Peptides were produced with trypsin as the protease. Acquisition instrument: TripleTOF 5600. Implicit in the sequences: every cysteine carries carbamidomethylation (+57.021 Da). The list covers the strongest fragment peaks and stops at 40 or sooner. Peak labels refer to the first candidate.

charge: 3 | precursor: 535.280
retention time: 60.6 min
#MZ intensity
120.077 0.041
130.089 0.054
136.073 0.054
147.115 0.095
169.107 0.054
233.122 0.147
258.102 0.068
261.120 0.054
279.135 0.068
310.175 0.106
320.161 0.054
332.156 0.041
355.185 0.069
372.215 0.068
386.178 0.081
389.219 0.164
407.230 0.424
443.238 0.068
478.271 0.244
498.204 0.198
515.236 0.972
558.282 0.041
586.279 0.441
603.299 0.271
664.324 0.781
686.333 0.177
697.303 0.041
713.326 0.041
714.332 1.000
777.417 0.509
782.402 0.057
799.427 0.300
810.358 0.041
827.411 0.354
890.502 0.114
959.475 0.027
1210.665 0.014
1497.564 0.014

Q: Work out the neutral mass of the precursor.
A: 1602.818 Da, i.e. (m/z − 1.00728) × 3.

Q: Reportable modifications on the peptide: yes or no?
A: The answer is no.

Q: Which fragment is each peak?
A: 147.12 y1 +K | 310.18 y2 +Y | 407.23 y3 +P | 478.27 y4 +A | 664.32 y6 +GE | 777.42 y7 +L | 890.50 y8 +I | 515.24 b4 | 586.28 b5 +A | 714.33 b6 +Q | 827.41 b7 +I | 389.22 y3-H2O | 498.20 b4-NH3 | 697.30 b6-NH3 | 372.22 a3 | 558.28 a5 | 799.43 a7

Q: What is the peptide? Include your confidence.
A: RGWDAQILGEAPYK [almost certain, 99%]

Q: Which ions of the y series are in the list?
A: y1, y2, y3, y4, y6, y7 and y8.

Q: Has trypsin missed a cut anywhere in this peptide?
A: The missed-cleavage count is 1, with no cut after R1.